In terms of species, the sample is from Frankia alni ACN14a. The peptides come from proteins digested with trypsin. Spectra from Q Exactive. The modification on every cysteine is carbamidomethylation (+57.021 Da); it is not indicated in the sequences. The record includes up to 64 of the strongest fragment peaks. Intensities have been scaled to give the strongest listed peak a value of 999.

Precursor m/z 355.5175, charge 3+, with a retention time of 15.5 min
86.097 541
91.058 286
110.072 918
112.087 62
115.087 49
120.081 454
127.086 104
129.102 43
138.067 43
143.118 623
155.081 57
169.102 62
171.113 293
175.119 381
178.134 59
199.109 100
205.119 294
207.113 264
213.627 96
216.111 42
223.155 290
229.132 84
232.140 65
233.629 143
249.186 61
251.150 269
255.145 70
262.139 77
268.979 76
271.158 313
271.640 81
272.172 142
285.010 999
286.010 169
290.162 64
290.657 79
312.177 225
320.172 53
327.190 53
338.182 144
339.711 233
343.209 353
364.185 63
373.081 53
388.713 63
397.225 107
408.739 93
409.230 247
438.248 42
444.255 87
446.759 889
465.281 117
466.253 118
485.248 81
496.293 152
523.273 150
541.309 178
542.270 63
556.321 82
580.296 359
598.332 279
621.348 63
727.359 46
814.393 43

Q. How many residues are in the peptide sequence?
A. The peptide is 10 residues long.

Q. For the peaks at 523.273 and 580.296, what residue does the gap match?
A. Measured gap 57.023 versus residue mass 57.021: a match to glycine (G).

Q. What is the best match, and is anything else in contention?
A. HLSFGGGPHR (high)

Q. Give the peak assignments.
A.
- 86.10: imm. L/I
- 110.07: imm. H
- 112.09: imm. R-NH3
- 120.08: imm. F
- 127.09: int GP-CO
- 155.08: int GP
- 175.12: y1
- 205.12: y3²⁺
- 223.16: a2
- 233.63: y4²⁺
- 251.15: b2
- 262.14: y5²⁺
- 271.64: b5²⁺
- 312.18: y2
- 320.17: b3-H2O
- 338.18: b3
- 364.19: y7²⁺
- 409.23: y3
- 466.25: y4
- 485.25: b4
- 523.27: y5
- 542.27: b5
- 580.30: y6
- 727.36: y7
- 814.39: y8

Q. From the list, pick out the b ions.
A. b2, b3, b4 and b5.

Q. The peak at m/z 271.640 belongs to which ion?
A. The signal at m/z 271.640 corresponds to b5²⁺, namely the first 5 residues (HLSFG), charge 2+.

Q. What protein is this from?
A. Cytochrome P450 (FRAAL4113, Q0RIB5), residues 330 to 339.

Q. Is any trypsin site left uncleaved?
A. None.